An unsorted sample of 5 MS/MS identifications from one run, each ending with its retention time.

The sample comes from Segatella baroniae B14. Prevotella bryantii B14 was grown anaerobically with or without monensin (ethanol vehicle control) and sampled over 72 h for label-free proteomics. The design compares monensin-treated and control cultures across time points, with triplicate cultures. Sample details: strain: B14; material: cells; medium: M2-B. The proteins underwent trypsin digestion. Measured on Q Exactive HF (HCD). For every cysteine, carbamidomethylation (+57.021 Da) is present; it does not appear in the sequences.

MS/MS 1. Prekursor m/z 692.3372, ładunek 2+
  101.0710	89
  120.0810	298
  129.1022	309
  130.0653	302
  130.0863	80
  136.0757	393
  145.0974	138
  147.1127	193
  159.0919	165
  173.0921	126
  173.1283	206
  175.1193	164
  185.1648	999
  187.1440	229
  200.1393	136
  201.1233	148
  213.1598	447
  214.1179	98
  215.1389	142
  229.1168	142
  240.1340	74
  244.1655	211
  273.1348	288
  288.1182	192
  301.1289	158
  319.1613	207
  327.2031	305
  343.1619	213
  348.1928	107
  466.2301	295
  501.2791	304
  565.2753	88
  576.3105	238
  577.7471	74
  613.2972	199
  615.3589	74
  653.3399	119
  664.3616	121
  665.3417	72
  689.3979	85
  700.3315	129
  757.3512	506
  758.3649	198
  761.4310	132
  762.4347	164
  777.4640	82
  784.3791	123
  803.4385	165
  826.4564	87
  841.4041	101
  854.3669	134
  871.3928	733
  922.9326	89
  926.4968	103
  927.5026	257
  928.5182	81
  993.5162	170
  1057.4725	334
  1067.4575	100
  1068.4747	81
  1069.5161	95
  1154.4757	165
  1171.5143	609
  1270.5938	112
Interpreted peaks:
ion	m/z
imm. F	120.0810
y1-H2O	129.1022
y1-NH3	130.0863
y1	147.1127
imm. W	159.0919
a2	185.1648
b2	213.1598
int(VN)	214.1179
int(NW-CO)	273.1348
int(NW)	301.1289
y3	319.1613
b3	327.2031
y4	466.2301
y10-NH3²⁺	577.7471
y5	613.2972
y6	700.3315
y7	757.3512
y8-NH3	854.3669
y8	871.3928
y9	1057.4725
y10	1171.5143
y11	1270.5938
Peptide: IVNWNGSFFGDK
Match confidence: secure, 99%
RT: 69.4 min

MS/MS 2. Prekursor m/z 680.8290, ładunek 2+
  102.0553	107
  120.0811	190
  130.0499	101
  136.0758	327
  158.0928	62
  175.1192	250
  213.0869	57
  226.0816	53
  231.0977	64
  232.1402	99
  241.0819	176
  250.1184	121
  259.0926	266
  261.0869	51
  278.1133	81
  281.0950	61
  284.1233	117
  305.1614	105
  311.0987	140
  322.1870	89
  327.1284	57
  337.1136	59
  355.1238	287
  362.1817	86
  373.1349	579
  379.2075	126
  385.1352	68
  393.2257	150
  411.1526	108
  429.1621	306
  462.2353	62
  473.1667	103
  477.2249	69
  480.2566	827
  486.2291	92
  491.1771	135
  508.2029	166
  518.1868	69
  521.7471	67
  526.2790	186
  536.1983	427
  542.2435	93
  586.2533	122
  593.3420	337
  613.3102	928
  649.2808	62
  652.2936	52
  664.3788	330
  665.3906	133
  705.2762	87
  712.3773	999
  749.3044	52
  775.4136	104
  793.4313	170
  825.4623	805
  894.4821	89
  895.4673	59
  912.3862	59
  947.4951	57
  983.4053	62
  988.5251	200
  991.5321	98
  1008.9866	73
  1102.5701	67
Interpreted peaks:
ion	m/z
a1	102.0553
imm. F	120.0811
b1	130.0499
imm. Y	136.0758
y1-NH3	158.0928
y1	175.1192
a2	231.0977
y2	232.1402
b2-H2O	241.0819
int(NY-CO)	250.1184
b2	259.0926
int(NY)	278.1133
b3-H2O	355.1238
y3-NH3	362.1817
b3	373.1349
y3	379.2075
a4	508.2029
b4-H2O	518.1868
y4	526.2790
b4	536.1983
y5	613.3102
b5	649.2808
y6	712.3773
y7	825.4623
y8	988.5251
y9	1102.5701
Peptide: [+27.9949]-TENYLVSFFGR
Match confidence: probable, 85%
Lower-ranked matches: T[+27.9949]ENYLVSFFGR (outside chance, 5%)
RT: 86.9 min

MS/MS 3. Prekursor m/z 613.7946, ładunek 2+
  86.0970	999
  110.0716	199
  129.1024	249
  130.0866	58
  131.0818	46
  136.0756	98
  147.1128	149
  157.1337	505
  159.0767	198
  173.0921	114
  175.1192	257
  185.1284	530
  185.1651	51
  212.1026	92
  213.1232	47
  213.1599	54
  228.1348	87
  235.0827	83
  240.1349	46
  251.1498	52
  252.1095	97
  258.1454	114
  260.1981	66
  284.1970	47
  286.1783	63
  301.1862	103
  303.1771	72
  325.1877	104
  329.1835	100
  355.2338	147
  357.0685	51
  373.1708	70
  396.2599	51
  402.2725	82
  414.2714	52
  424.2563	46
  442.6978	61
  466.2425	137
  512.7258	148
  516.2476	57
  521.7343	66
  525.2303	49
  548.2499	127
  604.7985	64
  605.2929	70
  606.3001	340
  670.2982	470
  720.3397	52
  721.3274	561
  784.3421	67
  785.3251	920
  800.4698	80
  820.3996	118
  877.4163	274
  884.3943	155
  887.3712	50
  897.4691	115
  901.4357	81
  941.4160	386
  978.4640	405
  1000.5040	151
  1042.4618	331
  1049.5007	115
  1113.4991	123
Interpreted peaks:
ion	m/z
imm. L/I	86.0970
int(TG-CO)	131.0818
imm. Y	136.0756
a2	157.1337
int(TG)	159.0767
int(AT)	173.0921
y1	175.1192
b2	185.1284
int(TGV-H2O)	240.1349
int(TGV)	258.1454
b3	286.1783
y2	303.1771
b4-H2O	325.1877
int(ATGV)	329.1835
int(TGVN[+0.9840])	373.1708
b5-H2O	424.2563
y7²⁺	442.6978
y3	466.2425
y9-H2O²⁺	512.7258
y9²⁺	521.7343
y10-H2O²⁺	548.2499
y5-CH4SO	606.3001
y5	670.2982
y6-CH4SO	721.3274
y6	785.3251
y7-CH4SO	820.3996
y8-CH4SO	877.4163
y7	884.3943
y8	941.4160
y9-CH4SO	978.4640
y9	1042.4618
y10-CH4SO	1049.5007
y10	1113.4991
Peptide: IATGVN[+0.9840]GM[+15.9949]YQR
Match confidence: secure, 99%
RT: 36.4 min

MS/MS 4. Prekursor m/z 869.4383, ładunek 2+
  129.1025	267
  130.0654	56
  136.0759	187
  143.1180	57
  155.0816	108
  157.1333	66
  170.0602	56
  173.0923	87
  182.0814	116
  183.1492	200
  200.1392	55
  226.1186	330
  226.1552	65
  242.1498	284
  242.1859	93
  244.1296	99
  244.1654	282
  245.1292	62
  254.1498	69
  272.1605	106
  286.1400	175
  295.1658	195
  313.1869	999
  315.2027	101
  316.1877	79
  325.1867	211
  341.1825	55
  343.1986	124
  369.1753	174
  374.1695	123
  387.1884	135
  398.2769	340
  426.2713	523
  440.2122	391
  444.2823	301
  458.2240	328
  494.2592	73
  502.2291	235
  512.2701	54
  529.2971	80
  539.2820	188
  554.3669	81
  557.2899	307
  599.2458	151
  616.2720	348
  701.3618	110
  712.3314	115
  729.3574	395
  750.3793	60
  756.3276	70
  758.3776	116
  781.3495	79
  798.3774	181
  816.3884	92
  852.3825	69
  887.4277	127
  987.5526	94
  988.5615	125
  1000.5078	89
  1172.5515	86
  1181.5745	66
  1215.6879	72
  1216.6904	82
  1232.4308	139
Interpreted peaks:
ion	m/z
imm. Y	136.0759
b2-H2O	155.0816
b2	173.0923
y1	182.0814
b3-H2O	226.1186
b3	244.1296
int(TAV-H2O)	254.1498
int(TAV)	272.1605
int(AVD)	286.1400
y2	295.1658
a4	315.2027
b4-H2O	325.1867
b4	343.1986
int(PFE)	374.1695
int(TAVD)	387.1884
b5-H2O	440.2122
b5	458.2240
int(PFEQ)	502.2291
a6	529.2971
b6-H2O	539.2820
b6	557.2899
int(PFEQN)	616.2720
int(PFEQNI)	729.3574
b11	1172.5515
y10	1181.5745
Peptide: ATAVDVPFEQNISALY
Match confidence: secure, 99%
RT: 80.8 min

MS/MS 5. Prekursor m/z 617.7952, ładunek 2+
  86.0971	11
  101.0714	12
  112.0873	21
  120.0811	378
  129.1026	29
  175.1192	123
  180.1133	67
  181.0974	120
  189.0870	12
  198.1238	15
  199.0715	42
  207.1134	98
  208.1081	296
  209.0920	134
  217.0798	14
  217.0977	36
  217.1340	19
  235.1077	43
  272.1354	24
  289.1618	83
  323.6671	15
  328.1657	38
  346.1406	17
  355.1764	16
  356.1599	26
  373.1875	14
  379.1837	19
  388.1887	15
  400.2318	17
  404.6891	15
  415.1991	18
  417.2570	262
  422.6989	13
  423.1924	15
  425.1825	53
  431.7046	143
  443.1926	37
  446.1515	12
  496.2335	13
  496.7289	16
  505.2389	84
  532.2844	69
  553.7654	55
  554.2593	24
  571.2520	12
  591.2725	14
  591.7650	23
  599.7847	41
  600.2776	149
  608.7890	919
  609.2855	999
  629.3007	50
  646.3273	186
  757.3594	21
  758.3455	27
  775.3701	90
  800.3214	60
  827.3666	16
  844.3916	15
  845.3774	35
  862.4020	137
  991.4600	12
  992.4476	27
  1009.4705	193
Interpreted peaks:
ion	m/z
a1	101.0714
imm. R-NH3	112.0873
imm. F	120.0811
y1	175.1192
int(SE-CO)	189.0870
a2	198.1238
int(SE-H2O)	199.0715
int(FS-CO)	207.1134
b2-H2O	208.1081
b2-NH3	209.0920
int(SE)	217.0798
int(FS-H2O)	217.0977
int(FS)	235.1077
y2-NH3	272.1354
y2	289.1618
y5²⁺	323.6671
b3-H2O	355.1764
b3-NH3	356.1599
b3	373.1875
y6-H2O²⁺	379.1837
y6²⁺	388.1887
y3-NH3	400.2318
y3	417.2570
y7-H2O²⁺	422.6989
y7-NH3²⁺	423.1924
y7²⁺	431.7046
b4-NH3	443.1926
int(SEND)	446.1515
y8-H2O²⁺	496.2335
y8-NH3²⁺	496.7289
y8²⁺	505.2389
y4	532.2844
y9²⁺	553.7654
b5-H2O	571.2520
p-H2O²⁺	608.7890
p-NH3²⁺	609.2855
y5-NH3	629.3007
y5	646.3273
y6-H2O	757.3594
y6-NH3	758.3455
y6	775.3701
b7-H2O	800.3214
y7-H2O	844.3916
y7-NH3	845.3774
y7	862.4020
y8-H2O	991.4600
y8-NH3	992.4476
y8	1009.4705
Peptide: QPFSENDKNR
Match confidence: secure, 99%
RT: 47.1 min